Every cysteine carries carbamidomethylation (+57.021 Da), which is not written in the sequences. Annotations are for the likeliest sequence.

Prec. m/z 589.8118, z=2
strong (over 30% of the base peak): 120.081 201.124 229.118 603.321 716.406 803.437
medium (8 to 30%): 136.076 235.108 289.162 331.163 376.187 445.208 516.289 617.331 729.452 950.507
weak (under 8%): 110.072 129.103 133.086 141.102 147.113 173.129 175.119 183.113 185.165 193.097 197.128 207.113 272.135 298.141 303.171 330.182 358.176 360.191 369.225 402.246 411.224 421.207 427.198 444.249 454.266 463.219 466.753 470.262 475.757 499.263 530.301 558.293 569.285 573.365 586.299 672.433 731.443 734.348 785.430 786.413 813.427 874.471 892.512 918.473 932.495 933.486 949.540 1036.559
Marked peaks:
y1: 175.119
y2: 289.162
y3: 402.246
y4: 516.289
y5: 603.321
y6: 716.406
y7: 803.437
y8: 950.507
y8^2+: 475.757
b2: 229.118
b3: 376.187
b4: 463.219
y2-17: 272.135
y4-17: 499.263
y5-17: 586.299
y7-18: 785.430
y7-17: 786.413
y8-18: 932.495
y8-17: 933.486
y8-18^2+: 466.753
b3-18: 358.176
b4-18: 445.208
b5-18: 558.293
a2: 201.124
FS-28 internal: 207.113
FS internal: 235.108
immonium F: 120.081
Best hit: DLFSISNINR
ID confidence: 99%
Competing matches: none
Mods: none | Formula: C51H83N15O17 | Error: -0.1 ppm | Backbone bonds with an ion: 8 of 9 | Protein match: Thrombospondin-2 (THBS2, P35442) | Taxon: Homo sapiens | Order not fixed by the main ion series: D1-L2

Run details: Sample source (organism): Homo sapiens. The experiment used HCD for fragmentation.